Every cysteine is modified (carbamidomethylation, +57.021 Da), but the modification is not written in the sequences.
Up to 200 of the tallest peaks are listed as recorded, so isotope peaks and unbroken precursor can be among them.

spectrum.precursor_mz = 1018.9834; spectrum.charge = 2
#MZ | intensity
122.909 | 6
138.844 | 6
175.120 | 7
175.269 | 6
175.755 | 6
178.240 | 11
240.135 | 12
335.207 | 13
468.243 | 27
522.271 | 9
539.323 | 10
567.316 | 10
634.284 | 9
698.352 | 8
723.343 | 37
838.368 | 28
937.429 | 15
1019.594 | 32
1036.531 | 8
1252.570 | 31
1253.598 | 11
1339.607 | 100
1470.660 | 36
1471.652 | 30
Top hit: [Gln->pyro-Glu]-QKIDVMSSEVVDSNPYSR
Estimated probability: 99%
Mods: cyclisation to pyroglutamate on the N-terminus | Chemical formula: C86H137N23O32S | Monoisotopic mass: 2035.9521 Da | Precursor mass error: +0.1 ppm | Explained intensity: 80% | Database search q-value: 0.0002 | Observed mass: 2035.952 Da
What each peak is: {"175.12": "y1", "240.14": "b2", "335.21": "b3-H2O", "468.24": "b4", "522.27": "y4", "539.32": "a5", "567.32": "b5", "698.35": "b6", "723.34": "y6", "838.37": "y7", "937.43": "y8", "1252.57": "y11", "1339.61": "y12", "1470.66": "y13", "1471.65": "y13 iso1"}

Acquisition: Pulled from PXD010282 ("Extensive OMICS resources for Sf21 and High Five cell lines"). The study's record names Spodoptera frugiperda and Trichoplusia ni. The sample: strain: High Five; material: cells; extract: tryptic peptides, high pH reversed-phase prefractionated; method: MaxQuant Andromeda peak list, HCD FTMS. The digesting enzyme was trypsin. The peak lists were processed by MaxQuant, which moves fragments of known charge to their 1+ m/z.